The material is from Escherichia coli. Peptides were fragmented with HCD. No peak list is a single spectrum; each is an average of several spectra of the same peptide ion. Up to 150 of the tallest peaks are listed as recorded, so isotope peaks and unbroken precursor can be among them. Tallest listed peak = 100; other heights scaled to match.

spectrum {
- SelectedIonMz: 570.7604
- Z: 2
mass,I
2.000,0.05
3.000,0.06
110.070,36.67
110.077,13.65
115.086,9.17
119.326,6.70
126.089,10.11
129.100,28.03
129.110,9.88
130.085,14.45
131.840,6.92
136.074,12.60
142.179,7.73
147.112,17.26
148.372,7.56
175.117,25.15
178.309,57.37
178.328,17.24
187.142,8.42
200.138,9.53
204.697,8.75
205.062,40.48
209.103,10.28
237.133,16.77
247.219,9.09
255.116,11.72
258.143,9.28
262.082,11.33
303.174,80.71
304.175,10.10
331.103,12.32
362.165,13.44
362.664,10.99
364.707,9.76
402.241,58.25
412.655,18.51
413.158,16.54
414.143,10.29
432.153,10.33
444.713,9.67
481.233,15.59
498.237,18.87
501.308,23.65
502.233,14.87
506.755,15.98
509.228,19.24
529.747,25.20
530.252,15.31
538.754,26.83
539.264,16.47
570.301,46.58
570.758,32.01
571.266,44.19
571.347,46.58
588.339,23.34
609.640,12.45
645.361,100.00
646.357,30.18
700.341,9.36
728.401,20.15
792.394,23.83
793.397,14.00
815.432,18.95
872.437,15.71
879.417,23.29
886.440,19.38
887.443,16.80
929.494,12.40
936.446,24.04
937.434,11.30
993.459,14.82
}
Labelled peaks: y1+ +R = 175.117, y3+ +GA = 303.174, y4+ +V = 402.241, y5+ +V = 501.308, y6+ +S = 588.339, y7+ +G = 645.361, y8+ +M[+15.9949] = 792.394, y9+ +S = 879.417, y10+ +G = 936.446, y11+ +G = 993.459, b2+ +M[+15.9949]G = 205.062, b3+ +G = 262.082, y8-CH4SO+ = 728.401, y9-CH4SO+ = 815.432, y10-CH4SO+ = 872.437, b4-H2O+ = 331.103, b5-CH4SO+ = 432.153, precursor-CH4SO++ = 538.754, precursor++ = 570.758, imm(R) = 129.110, y3+ 13C = 304.175, precursor-CH4SO++ 13C = 539.264, precursor++ 13C = 571.266, y7+ 13C = 646.357, y8+ 13C = 793.397, y10+ 13C = 937.434
Candidate sequences:
1) M[+15.9949]GGSM[+15.9949]GSVVGAR: 99%
Chemical formula: C43H77N15O17S2
Monoisotopic mass: 1139.5063 Da
Intensity explained: 50%
Stretches of unproven order: G10-A11